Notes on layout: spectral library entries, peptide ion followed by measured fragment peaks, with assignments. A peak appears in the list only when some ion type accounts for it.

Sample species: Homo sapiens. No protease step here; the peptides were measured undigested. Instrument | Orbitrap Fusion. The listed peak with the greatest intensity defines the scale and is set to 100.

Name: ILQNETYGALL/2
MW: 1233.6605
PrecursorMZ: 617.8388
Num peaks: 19
86.09 34 imm. L/I
132.10 10 y1
199.18 4 a2
242.15 7 internal LQ
245.19 15 y2
247.11 4 internal TY-H2O
265.12 4 internal TY
355.23 8 b3
536.31 3 y5
598.32 11 b5
637.36 12 y6
681.35 5 b6-H2O
699.37 5 b6
862.43 7 b7
902.43 4 b8-NH3
919.45 11 b8
972.48 8 b9-H2O
990.49 100 b9
1103.57 50 b10
Confidence: 0.99

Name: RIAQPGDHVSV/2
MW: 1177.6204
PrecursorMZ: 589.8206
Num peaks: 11
110.07 5 imm. H
469.29 3 b4
623.37 1 b6
721.37 1 b7-NH3
738.39 13 b7
847.46 7 a8
875.45 16 b8
974.52 5 b9
1043.54 1 b10-H2O
1061.55 3 b10
1178.63 100 precursor
Confidence: 0.99

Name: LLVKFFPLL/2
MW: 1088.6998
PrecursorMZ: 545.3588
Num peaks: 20
84.08 6 imm. K-NH3
86.10 58 imm. L/I
120.08 8 imm. F
132.10 17 y1
183.15 6 internal PL-CO
199.18 19 a2
211.15 5 internal PL
227.18 19 b2
228.17 3 internal VK
245.19 3 y2
342.24 12 y3
583.40 3 b5-H2O
601.41 6 b5
748.48 49 b6
764.48 5 y6
817.54 14 a7
845.54 26 b7
863.55 41 y7
958.62 56 b8
1089.72 100 precursor
Confidence: 0.99

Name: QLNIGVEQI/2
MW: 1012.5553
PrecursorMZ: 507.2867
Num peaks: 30
84.04 48 imm. E-H2O
86.10 100 imm. L/I
101.07 31 a1
102.05 25 imm. E
132.10 60 y1
225.12 13 b2-NH3
228.13 15 internal LN
240.10 30 internal EQ-H2O
242.15 55 b2
243.13 35 y2-NH3
258.11 18 internal EQ
260.16 23 y2
285.16 11 internal NIG
338.18 13 b3-H2O
339.17 22 b3-NH3
356.19 20 b3
371.19 14 y3-H2O
372.18 21 y3-NH3
389.20 37 y3
452.25 12 b4-NH3
469.28 18 b4
509.27 21 b5-NH3
526.30 28 b5
607.36 15 b6-H2O
608.34 46 b6-NH3
625.37 95 b6
737.39 20 b7-NH3
754.41 72 b7
865.44 14 b8-NH3
882.47 86 b8
Confidence: 0.99

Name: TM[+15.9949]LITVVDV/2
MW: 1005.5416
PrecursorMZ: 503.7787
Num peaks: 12
86.10 100 imm. L/I
118.09 33 y1
215.10 18 y2-H2O
233.11 45 y2
249.09 23 b2
362.17 13 b3
576.31 10 b5
657.37 17 b6-H2O
675.37 24 b6
756.44 20 b7-H2O
774.44 12 b7
889.46 25 b8
Confidence: 0.99